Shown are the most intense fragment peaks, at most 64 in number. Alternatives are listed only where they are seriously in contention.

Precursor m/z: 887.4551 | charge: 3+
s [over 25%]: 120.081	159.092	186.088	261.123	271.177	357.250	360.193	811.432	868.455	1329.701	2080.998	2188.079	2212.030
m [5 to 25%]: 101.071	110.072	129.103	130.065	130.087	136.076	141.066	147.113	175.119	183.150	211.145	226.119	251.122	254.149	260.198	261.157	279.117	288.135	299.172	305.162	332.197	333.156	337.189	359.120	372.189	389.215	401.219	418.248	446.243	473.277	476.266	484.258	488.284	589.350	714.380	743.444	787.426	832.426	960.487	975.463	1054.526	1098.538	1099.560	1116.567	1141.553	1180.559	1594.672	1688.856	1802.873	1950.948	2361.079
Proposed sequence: (ac)-AFVLPQIHINEQSSWGPPEVQGGK
ID confidence: 0.99
PTMs: acetylation on the N-terminus
Chemical formula: C121H182N32O36
Theoretical neutral mass: 2659.3395 Da
Precursor mass error: +1.5 ppm
Cleavages seen: 11 of 23
Observed mass: 2659.343 Da
Order not shown by the fragments: A1-F2, P5-S14, P18-E19
Ion assignments:
y1: 147.113
y3: 261.157
y4: 389.215
y5: 488.284
y7: 714.380
y8: 811.432
y9: 868.455
y10: 1054.526
y20: 2188.079
b2: 261.123
b3: 360.193
b4: 473.277
y1-H2O: 129.103
y1-NH3: 130.087
y4-NH3: 372.189
a3: 332.197
LP-CO internal: 183.150
QG internal: 186.088
LP internal: 211.145
PQ internal: 226.119
PQIH internal: 476.266
PQIHI internal: 589.350
imm(Q): 101.071
imm(H): 110.072
imm(F): 120.081
imm(W): 159.092

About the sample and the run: Material from Trypanosoma brucei was analysed. Sample conditions: material: cells; time: bloodstream form. The peptides result from digestion with trypsin. The measurements were made on Q Exactive. Where isotope peaks gave a fragment's charge, it was converted to its singly charged m/z.